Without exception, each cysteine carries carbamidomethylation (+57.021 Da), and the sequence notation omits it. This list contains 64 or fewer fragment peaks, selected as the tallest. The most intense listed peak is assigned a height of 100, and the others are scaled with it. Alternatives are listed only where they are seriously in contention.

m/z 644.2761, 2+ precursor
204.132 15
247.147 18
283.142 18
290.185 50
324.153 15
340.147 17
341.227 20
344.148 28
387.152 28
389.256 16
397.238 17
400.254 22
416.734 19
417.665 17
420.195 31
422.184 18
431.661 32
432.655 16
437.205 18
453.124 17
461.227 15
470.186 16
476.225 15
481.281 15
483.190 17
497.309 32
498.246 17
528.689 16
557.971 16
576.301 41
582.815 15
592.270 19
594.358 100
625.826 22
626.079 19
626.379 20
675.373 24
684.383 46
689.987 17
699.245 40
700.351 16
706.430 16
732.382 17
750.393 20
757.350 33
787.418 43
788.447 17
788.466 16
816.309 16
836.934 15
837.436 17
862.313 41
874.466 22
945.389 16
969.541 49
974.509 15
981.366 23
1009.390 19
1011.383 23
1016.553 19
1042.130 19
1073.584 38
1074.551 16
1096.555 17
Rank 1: unassigned
Measured neutral mass: 1286.538 Da

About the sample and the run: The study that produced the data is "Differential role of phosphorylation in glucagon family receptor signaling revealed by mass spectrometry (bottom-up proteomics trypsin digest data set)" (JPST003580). The sample under study is from Homo sapiens. The sample: strain: FreeStyle 293-F; material: cells; treatment: vehicle (DMSO); time: 10 min. Peptides were generated by digestion with trypsin.